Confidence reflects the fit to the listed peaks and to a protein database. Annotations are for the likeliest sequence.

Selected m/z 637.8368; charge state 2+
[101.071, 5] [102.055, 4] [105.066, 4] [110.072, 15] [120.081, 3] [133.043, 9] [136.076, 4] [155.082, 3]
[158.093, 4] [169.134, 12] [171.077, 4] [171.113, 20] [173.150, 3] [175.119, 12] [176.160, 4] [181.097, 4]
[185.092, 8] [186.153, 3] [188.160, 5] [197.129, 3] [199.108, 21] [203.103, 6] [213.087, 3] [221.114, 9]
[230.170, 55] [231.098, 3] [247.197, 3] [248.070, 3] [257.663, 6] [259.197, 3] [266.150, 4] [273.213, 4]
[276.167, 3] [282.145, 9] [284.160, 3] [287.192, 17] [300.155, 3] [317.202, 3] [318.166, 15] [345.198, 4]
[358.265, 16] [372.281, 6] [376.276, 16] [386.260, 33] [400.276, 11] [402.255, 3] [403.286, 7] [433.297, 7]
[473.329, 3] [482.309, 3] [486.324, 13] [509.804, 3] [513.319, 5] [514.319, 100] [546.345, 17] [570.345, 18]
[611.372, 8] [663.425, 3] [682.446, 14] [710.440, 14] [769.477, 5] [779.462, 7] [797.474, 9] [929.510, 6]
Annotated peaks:
mz,ion
221.114,y2
318.166,y3
287.192,b1
386.260,b2
514.319,b3
611.372,b4
710.440,b5
797.474,b6
102.055,y1-H2O
203.103,y2-H2O
300.155,y3-H2O
779.462,b6-H2O
259.197,a1
358.265,a2
486.324,a3
682.446,a5
769.477,a6
169.134,int. PV-CO
171.113,int. PT-CO
181.097,int. PT-H2O
197.129,int. PV
199.108,int. PT
248.070,int. SC[+57.0215]
266.150,int. PVS-H2O
284.160,int. PVS
101.071,immonium Q
133.043,immonium C(cam)
230.170,intact tag
Plausible peptides:
1) [+229.1629]-GVQPVSC[+57.0215]PTT	99%
PTMs: a TMT 6/10/11-plex tag on the N-terminus and carbamidomethylation on C7
Calculated mass: 1273.6539 Da
Share of listed intensity explained: 65%
Organism: Mus musculus
Precursor neutral mass: 1273.659 Da
Stretches of unproven order: none

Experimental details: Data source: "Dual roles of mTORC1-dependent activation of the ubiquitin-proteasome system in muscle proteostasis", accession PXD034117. Sample origin: Mus musculus. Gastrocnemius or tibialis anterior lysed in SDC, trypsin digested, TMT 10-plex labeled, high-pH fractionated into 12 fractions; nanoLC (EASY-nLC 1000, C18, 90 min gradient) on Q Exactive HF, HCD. Sample conditions: material: skeletal muscle. For digestion, trypsin was used. The instrument in this experiment was Q Exactive HF.